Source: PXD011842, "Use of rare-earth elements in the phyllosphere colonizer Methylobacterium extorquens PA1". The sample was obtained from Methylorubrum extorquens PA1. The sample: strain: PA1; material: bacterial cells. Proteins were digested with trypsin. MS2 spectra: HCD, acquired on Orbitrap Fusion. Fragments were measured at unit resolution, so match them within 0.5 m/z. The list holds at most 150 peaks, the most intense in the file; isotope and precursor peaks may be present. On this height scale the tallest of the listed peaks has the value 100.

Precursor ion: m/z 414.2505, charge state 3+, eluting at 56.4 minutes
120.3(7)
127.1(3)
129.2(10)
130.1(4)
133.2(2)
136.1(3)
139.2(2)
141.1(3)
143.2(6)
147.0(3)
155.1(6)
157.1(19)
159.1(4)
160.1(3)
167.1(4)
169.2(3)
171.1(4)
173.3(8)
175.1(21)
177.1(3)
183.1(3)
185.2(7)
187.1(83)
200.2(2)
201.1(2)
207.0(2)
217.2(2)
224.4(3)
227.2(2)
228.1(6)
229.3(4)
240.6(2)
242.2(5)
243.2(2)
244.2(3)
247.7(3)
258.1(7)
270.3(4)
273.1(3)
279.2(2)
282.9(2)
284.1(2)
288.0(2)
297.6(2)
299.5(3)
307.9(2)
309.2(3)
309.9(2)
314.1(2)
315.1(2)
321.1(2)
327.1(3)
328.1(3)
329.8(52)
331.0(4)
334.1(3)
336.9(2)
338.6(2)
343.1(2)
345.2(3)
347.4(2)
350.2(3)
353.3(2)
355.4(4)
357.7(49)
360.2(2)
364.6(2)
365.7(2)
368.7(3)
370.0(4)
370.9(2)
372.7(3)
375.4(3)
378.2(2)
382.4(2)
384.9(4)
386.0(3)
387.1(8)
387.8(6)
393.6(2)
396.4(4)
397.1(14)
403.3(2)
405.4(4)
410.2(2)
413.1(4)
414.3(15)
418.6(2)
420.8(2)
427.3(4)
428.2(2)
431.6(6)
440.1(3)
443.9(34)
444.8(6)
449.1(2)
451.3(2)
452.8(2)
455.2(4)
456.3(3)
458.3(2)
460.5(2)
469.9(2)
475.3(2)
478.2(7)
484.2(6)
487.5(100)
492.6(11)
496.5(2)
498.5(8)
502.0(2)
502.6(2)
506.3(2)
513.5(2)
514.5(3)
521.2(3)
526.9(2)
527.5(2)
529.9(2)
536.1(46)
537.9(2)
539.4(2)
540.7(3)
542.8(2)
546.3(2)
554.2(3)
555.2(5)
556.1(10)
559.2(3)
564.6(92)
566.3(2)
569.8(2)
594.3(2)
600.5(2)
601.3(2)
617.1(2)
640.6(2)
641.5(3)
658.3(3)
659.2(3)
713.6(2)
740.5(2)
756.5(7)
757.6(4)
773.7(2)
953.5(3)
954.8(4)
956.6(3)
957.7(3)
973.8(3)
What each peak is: y1+ +R 175.1; y5++ 329.8; y7++ +ID 443.9; y8++ +S 487.5; y9++ +P 536.1; y9+++ 357.7; y10++ +G 564.6; b2+ +LG 171.1; y1-H2O+ 157.1
Candidate: LGPSIDTILRR
Assignment confidence: 99%
Chemical formula: C54H97N17O16 | Calculated mass: 1239.7299 Da | Order not fixed by the main ion series: I5-D6, T7-R10